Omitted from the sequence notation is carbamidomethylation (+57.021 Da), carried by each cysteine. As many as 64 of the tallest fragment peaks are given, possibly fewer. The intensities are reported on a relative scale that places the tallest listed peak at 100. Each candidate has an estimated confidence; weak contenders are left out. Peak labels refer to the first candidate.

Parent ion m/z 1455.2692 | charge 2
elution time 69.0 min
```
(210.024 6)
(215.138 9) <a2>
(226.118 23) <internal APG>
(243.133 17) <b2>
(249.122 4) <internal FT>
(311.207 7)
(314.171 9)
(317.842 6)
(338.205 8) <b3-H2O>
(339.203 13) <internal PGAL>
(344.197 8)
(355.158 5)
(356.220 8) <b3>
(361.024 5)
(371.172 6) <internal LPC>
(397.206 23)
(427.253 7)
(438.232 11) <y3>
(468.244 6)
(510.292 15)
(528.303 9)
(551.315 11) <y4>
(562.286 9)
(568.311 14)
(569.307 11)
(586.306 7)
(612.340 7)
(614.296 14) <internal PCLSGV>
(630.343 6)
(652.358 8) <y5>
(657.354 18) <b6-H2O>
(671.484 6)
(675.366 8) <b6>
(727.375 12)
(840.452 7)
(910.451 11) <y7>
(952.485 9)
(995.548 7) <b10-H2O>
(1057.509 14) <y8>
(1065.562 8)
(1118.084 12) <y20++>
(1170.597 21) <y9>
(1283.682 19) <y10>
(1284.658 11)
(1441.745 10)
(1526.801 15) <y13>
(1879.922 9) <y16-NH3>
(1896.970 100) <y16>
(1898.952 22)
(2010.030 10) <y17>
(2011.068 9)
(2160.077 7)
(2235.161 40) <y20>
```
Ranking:
  ELLFTAPGALPCLSGVILFEETLYQK (confident)
Elemental formula: C136H213N29O39S | Calculated monoisotopic mass: 2908.5296 Da | Precursor error: -2.0 ppm | Cleavages seen: 13 of 25 | Precursor neutral mass: 2908.524 Da | Stretches of unproven order: E1-L2, F4-A6, P7-A9, P11-L13, S14-V16, Y24-K26

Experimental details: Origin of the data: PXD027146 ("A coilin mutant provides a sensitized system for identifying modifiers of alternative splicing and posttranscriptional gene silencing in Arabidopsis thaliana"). Origin (species): Arabidopsis thaliana. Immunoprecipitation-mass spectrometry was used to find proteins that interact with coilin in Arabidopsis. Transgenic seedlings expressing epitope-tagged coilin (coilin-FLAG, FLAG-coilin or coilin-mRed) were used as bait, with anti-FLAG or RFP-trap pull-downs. Sample details: strain: Col-0; material: seedlings; time: 2 weeks old. Enzyme: trypsin. How were the spectra acquired? On Q Exactive, using HCD.